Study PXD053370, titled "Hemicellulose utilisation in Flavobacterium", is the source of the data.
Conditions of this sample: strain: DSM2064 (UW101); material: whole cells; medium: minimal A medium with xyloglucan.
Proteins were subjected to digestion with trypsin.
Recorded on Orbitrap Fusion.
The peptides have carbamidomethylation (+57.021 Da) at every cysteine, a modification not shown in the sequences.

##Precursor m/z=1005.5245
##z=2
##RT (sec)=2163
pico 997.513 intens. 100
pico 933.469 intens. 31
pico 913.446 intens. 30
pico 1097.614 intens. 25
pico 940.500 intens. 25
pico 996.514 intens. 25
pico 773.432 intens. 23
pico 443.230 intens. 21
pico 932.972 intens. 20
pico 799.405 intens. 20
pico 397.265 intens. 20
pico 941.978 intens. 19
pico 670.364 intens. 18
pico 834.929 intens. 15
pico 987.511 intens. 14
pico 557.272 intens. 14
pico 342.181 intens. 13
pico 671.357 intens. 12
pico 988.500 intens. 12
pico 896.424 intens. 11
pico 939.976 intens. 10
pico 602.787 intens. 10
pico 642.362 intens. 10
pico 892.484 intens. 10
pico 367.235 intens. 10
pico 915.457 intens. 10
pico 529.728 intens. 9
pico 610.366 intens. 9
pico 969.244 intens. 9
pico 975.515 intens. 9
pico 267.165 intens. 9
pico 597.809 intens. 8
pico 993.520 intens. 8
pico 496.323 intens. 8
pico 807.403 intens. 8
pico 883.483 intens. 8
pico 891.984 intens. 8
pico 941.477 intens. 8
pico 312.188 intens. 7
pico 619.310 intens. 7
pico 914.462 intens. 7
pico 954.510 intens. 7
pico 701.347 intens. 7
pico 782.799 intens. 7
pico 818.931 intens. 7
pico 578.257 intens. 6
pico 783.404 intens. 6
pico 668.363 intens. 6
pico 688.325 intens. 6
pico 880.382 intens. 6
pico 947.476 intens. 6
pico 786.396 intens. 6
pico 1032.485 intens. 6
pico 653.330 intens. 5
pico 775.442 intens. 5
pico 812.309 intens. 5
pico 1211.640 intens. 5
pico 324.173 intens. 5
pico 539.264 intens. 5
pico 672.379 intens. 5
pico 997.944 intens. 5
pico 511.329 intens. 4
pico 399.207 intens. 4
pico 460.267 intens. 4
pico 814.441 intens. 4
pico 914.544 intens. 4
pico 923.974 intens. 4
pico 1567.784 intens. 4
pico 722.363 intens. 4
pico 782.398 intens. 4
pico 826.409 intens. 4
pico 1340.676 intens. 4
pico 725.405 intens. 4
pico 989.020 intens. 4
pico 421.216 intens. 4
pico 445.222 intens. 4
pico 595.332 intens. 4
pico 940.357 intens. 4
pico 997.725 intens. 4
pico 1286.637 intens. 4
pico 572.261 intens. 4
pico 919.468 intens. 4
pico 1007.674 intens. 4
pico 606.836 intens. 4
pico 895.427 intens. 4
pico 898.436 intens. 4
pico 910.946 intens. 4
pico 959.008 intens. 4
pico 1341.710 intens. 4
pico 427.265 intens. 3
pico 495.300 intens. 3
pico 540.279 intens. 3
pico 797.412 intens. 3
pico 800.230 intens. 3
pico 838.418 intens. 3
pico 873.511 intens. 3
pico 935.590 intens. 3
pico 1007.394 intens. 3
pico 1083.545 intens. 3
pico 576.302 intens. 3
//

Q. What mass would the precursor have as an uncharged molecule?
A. With 1.00728 as the proton mass, (m/z − 1.00728) × 2 = 2009.034 Da.

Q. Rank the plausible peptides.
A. MPLTNLENPQVYNVIHK (99%)

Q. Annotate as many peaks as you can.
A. y4 (496.32) | y5 (610.37) | y6 (773.43) | y9 (1097.61) | y10 (1211.64) | y11 (1340.68) | y14^2+ (834.93) | b3 (342.18) | b4 (443.23) | b5 (557.27) | b6 (670.36) | b7 (799.41) | b8 (913.45) | y10-NH3^2+ (597.81) | b3-H2O (324.17) | b5-H2O (539.26) | b6-NH3 (653.33) | b8-H2O (895.43) | b8-NH3 (896.42) | b16-NH3^2+ (923.97) | a6 (642.36) | precursor-H2O^2+ (996.51) | int. PLTNLE (668.36)